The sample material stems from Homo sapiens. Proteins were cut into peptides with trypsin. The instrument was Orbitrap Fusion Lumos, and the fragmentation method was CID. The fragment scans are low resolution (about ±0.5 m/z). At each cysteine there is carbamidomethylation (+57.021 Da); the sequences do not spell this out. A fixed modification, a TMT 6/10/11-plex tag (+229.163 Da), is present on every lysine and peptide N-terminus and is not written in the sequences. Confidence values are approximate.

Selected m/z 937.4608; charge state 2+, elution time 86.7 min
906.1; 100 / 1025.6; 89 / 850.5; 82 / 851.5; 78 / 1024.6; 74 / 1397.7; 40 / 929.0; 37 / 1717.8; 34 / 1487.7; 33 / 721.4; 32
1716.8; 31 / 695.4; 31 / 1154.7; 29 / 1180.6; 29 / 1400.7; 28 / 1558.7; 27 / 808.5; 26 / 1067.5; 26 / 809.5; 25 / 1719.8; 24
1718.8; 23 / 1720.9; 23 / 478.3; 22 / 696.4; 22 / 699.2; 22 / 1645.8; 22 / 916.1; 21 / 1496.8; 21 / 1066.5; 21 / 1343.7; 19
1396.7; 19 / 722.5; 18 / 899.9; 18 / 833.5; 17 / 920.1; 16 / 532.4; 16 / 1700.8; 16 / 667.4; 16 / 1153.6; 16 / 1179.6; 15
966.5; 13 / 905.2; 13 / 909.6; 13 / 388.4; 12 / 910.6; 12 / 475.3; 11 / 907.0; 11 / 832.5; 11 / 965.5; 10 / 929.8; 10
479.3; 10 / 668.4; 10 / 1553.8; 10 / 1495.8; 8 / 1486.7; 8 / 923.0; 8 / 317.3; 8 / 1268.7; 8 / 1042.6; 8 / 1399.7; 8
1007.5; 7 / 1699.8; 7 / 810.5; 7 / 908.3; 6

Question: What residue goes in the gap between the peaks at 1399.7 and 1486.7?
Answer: That is a gap of 87.0, so it matches serine (S) (residue mass 87.0).

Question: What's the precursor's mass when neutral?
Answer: Neutral mass: 1872.907 Da; formula: (m/z − 1.00728) × 2.

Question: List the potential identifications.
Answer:
  SASGYLTDENEVGFR | 0.99

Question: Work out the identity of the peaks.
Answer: b1 at 317.3; b2 at 388.4; b3 at 475.3; y4 at 478.3; y4 isotope at 479.3; b4 at 532.4; a5 at 667.4; b5 at 695.4; y6 at 721.4; y6 isotope at 722.5; b6 at 808.5; y7-H2O at 832.5; y7-NH3 at 833.5; y7 at 850.5; b7 at 909.6; y8 at 965.5; b8-NH3 at 1007.5; b8 at 1024.6; y9 at 1066.5; b9 at 1153.6; y10 at 1179.6; b11 at 1396.7; y12 at 1399.7; y13 at 1486.7; b12 at 1495.8; b14 at 1699.8

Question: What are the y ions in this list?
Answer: y4, y6, y7, y8, y9, y10, y12 and y13.